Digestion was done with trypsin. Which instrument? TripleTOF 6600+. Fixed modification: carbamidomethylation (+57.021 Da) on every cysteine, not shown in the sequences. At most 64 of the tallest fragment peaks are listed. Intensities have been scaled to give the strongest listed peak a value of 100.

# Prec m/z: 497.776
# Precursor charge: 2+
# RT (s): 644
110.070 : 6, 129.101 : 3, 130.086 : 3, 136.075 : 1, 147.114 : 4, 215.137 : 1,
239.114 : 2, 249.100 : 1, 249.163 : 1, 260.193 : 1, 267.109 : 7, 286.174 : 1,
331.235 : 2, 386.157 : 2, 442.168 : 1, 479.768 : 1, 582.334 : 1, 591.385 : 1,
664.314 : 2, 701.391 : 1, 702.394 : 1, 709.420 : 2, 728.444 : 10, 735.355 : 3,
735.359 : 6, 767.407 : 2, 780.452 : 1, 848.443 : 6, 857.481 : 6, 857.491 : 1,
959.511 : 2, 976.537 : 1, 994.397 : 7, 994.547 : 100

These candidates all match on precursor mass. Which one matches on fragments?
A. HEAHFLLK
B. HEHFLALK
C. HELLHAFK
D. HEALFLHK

Answer: B

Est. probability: 0.99
Peak labels:
- 994.547: prec
- 728.444: y6
- 267.109: b2
- 110.070: imm H
- 735.359: b6
- 848.443: b7
- 147.114: y1
- 130.086: y1-NH3
- 331.235: y3
- 239.114: a2
- 664.314: b5
- 386.157: b3-H2O
- 249.100: b2-H2O
- 591.385: y5
- 260.193: y2
- 857.491: y7